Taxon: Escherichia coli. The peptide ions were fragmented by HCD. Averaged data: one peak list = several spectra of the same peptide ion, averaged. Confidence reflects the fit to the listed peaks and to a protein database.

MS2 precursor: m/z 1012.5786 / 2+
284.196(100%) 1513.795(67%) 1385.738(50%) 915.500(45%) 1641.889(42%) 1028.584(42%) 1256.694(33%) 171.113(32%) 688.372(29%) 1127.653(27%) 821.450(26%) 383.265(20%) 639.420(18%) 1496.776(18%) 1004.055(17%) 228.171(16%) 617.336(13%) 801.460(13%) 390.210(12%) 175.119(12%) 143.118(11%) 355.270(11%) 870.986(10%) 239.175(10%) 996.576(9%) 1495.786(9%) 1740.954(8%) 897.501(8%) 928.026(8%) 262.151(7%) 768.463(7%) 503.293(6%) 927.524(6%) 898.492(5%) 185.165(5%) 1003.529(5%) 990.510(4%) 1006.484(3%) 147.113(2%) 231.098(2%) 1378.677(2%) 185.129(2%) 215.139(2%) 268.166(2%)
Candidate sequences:
1) AVLVKQEEVINIANIQSR (confident)
PTMs: none
Intensity explained: 95%
Bonds covered: 16 of 17
Protein match: Protein translocase subunit SecD (secD, P0AG90)
Location: 384-401
Organism: Escherichia coli
Order taken from the database: A1-V2
Peaks accounted for: 284.196: b3; 1513.795: y13; 1385.738: y12; 915.500: y8; 1641.889: y14; 1028.584: y9; 1256.694: y11; 171.113: b2; 688.372: y6; 1127.653: y10; 821.450: y14++; 383.265: b4; 639.420: b6; 1496.776: y13-NH3; 1004.055: precursor-NH3++; 228.171: internal VK; 617.336: y5; 801.460: y7; 390.210: y3; 175.119: y1; 143.118: a2; 355.270: a4; 870.986: y15++; 996.576: b9; 1495.786: y13-H2O; 1740.954: y15; 897.501: b8; 928.026: y16++ M+1; 262.151: y2; 768.463: b7; 503.293: y4; 927.524: y16++; 898.492: b8 M+1; 185.129: internal IA